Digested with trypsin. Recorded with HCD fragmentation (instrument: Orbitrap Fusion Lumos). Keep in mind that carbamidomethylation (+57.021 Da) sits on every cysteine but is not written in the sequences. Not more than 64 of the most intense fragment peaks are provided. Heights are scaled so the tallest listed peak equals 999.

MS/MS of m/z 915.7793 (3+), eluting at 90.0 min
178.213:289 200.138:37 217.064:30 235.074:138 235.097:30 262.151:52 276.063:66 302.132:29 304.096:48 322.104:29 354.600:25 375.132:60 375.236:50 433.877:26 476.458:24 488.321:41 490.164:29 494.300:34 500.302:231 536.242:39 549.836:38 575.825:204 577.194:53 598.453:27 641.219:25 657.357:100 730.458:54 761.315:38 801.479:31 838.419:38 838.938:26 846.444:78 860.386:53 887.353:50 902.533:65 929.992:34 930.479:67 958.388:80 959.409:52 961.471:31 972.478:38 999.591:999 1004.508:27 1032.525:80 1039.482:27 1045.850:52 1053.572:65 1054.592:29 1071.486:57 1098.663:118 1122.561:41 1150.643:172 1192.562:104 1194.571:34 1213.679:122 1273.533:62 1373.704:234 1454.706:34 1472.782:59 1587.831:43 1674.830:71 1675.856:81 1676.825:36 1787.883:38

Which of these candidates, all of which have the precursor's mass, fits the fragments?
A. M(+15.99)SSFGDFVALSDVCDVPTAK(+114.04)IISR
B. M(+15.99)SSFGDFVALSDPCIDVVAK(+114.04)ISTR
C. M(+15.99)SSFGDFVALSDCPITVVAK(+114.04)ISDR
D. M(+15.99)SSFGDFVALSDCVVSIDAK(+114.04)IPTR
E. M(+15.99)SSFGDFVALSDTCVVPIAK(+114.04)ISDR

Choice A (M(+15.99)SSFGDFVALSDVCDVPTAK(+114.04)IISR).

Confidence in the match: 0.99
Peak identities:
999.591	y8
1373.704	y11
500.302	y8++
235.074	b2
1213.679	y10
1098.663	y9
958.388	b9
1674.830	y14
276.063	internal-CD
902.533	y7
1273.533	b12
375.132	internal-DVC
1472.782	y12
1071.486	b10
730.458	y5
262.151	y2
375.236	y3
887.353	b8
304.096	b3-H2O
1587.831	y13
488.321	y4
549.836	y9++
929.992	y16++
801.479	y6
217.064	b2-H2O
302.132	internal-SDV
322.104	b3
641.219	b6